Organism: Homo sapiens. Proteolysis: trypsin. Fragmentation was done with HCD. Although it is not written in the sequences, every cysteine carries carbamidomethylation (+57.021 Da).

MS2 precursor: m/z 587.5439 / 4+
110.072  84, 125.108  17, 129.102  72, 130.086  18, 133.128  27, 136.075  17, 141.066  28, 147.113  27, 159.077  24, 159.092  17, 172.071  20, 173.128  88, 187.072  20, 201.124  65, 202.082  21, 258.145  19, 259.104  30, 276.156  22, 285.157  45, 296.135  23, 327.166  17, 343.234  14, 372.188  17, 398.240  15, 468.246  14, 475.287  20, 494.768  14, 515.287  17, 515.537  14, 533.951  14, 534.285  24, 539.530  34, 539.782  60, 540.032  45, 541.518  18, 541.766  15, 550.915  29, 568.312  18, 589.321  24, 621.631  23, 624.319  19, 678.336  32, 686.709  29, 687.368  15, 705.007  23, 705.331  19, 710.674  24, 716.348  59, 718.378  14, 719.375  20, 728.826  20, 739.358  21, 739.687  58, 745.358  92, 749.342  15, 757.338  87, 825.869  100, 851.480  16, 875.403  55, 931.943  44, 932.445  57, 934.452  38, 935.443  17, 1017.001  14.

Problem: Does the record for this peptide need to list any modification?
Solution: None to report.

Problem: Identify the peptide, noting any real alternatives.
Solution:
1. LSNGLLVHGPQCHSENEAKEK [0.99]

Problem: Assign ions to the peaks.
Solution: 110.072 = Imm-H | 129.102 = y1-H2O+ | 130.086 = y1-NH3+ | 147.113 = y1+ | 172.071 = int NG | 173.128 = a2+ | 201.124 = b2+ | 202.082 = int SN | 258.145 = y2-H2O+ | 259.104 = int SNG | 276.156 = y2+ | 285.157 = int NGL | 372.188 = b4+ | 398.240 = int NGLL | 468.246 = b5-NH3+ | 475.287 = y4+ | 550.915 = y14+++ | 621.631 = y16+++ | 678.336 = y18+++ | 716.348 = y19+++ | 718.378 = y6+ | 728.826 = y12++ | 745.358 = y20+++ | 757.338 = y13++ | 825.869 = y14++ | 875.403 = y15++ | 931.943 = y16++ | 932.445 = y16++ isotope | 934.452 = y8+ | 1017.001 = y18++

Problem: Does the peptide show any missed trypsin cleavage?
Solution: Yes: after K19 (1 in all).

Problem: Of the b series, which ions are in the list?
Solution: b2 and b4.

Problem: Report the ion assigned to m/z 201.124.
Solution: The annotation at m/z 201.124 is b2+, which stands for the first 2 residues (LS), charge 1+.